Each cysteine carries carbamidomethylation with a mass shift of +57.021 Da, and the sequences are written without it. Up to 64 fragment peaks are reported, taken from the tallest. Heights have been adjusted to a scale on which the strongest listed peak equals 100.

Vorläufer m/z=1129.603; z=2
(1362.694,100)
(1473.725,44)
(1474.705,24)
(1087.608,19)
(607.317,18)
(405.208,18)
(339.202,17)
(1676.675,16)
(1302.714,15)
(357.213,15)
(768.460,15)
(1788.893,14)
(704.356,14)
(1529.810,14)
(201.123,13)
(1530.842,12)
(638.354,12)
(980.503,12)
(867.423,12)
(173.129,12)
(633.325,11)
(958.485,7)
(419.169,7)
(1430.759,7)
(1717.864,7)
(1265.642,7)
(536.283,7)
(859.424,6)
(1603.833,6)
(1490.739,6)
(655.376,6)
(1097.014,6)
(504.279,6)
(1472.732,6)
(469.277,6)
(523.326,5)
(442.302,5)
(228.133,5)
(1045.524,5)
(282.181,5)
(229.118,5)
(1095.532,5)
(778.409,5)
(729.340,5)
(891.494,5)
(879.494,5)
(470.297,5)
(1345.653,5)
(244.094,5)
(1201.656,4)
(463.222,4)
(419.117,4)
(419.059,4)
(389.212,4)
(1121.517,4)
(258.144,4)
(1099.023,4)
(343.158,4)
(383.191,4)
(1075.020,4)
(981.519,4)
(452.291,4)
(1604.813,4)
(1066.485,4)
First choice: SLVGIANIQPGIDLYAEVSGNK, probability 0.99
PTMs: none; Molecular formula: C100H164N26O33; Monoisotopic mass: 2257.1954 Da; Matched intensity: 63%; Bond coverage: 15 of 21; Protein match: CDK5RAP3 protein homolog (CG30291, Q95SK3); Position in protein: 192-213; Organism: Drosophila melanogaster; Order taken from the database: S1-L2, V3-G4, G11-I12, S19-K22
Annotation:
mz,ion
1362.694,y13
1473.725,y14-NH3
405.208,y4
339.202,b4-H2O
357.213,b4
768.460,b8
1788.893,y17
704.356,y7
201.123,b2
638.354,b7-NH3
980.503,y9
867.423,y8
173.129,a2
633.325,y6
1717.864,y16
1265.642,y12
1603.833,y15
1490.739,y14
655.376,b7
504.279,y5
1472.732,y14-H2O
523.326,b6-H2O
442.302,a5
228.133,int(NI)
282.181,b3-H2O
229.118,int(ID)
1095.532,y10
879.494,b9-NH3
470.297,b5
1345.653,y13-NH3
383.191,int(PGID)
452.291,b5-H2O

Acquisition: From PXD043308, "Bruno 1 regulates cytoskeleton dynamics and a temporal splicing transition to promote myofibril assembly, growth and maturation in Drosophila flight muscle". Taxonomy: Drosophila melanogaster. Experimental condition: material: flight muscle. The protease here was trypsin. Spectra were acquired by HCD fragmentation; the instrument was Q Exactive HF.